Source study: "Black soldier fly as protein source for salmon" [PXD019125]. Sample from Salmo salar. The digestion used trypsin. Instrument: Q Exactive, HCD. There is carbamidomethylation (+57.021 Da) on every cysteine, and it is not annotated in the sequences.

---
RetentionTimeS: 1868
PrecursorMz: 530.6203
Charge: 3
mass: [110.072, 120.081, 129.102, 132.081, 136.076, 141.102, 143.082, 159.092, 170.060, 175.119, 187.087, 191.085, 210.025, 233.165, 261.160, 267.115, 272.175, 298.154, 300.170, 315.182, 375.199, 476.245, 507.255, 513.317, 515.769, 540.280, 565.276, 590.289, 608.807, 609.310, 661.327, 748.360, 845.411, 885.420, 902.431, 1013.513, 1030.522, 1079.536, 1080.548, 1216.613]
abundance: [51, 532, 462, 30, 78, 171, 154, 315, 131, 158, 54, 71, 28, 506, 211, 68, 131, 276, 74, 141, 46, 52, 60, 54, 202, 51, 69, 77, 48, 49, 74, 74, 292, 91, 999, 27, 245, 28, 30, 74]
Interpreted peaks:
175.119,y1
375.199,y3
476.245,y4
590.289,y5
661.327,y6
748.360,y7
845.411,y8
902.431,y9
1030.522,y10
515.769,y10++
1216.613,y11
608.807,y11++
261.160,b2
507.255,y10-NH3++
233.165,a2
272.175,int IW-CO
300.170,int IW
315.182,int WK
120.081,imm. F
159.092,imm. W
609.310,y11++ iso1
Interpretation: IFIWKGPSANTAER
Probability correct: 0.99
Calculated monoisotopic mass: 1588.8362 Da
Precursor error: +1.8 ppm
Share of listed intensity explained: 69%
Cleavages seen: 11 of 13
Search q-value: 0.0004
Species: Salmo salar